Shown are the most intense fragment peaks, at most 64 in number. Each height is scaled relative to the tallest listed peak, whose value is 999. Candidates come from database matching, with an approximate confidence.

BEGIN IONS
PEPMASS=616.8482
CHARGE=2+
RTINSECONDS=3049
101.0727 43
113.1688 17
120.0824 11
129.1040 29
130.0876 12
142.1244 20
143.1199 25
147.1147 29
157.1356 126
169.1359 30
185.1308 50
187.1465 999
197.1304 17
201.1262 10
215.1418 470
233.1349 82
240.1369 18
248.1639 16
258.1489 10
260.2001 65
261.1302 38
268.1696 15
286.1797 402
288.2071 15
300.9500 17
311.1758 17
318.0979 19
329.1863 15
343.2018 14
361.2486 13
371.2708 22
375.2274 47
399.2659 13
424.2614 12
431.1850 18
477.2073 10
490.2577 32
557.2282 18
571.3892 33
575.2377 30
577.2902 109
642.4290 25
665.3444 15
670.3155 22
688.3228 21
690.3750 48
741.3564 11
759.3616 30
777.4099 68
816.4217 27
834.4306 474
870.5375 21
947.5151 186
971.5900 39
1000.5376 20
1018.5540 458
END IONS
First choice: TIAIGSISDDLK
Match confidence: 0.99
Modified residues: none; Molecular formula: C53H93N13O20; Mass error: +12.9 ppm; Bonds covered: 10 of 11; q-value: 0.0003; Observed mass: 1231.682 Da
Ion assignments: 147.1147 = y(1)+ +K, 260.2001 = y(2)+ +L, 375.2274 = y(3)+ +D, 490.2577 = y(4)+ +D, 577.2902 = y(5)+ +S, 690.3750 = y(6)+ +I, 777.4099 = y(7)+ +S, 834.4306 = y(8)+ +G, 947.5151 = y(9)+ +I, 1018.5540 = y(10)+ +A, 215.1418 = b(2)+ +TI, 286.1797 = b(3)+ +A, 399.2659 = b(4)+ +I, 129.1040 = y(1)-H2O+, 130.0876 = y(1)-NH3+, 816.4217 = y(8)-H2O+, 1000.5376 = y(10)-H2O+, 197.1304 = b(2)-H2O+, 268.1696 = b(3)-H2O+, 187.1465 = a(2)+, 371.2708 = a(4)+, 157.1356 = int. IA-CO, 185.1308 = int. IA, 201.1262 = int. SI, 240.1369 = int. IGS-H2O, 258.1489 = int. IGS, 318.0979 = int. SDD, 329.1863 = int. AIGS, 431.1850 = int. ISDD

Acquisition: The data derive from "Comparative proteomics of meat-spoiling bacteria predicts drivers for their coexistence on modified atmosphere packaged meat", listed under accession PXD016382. Five meat-spoiling bacteria (Brochothrix thermosphacta and four lactic acid bacteria of the genera Carnobacterium and Leuconostoc) were grown in a meat simulation medium under constant aeration with air, 100% N2, 30% CO2/70% O2 or 30% CO2/70% N2. The study asks how oxygen and carbon dioxide reshape each species' proteome, using label-free quantitative proteomics of exponential-phase cells from triplicate cultures. Sample conditions: material: bacterial cells; medium: meat simulation medium; time: exponential growth phase. Enzyme: trypsin. The spectra come from Q Exactive HF-X, and fragmentation was by HCD.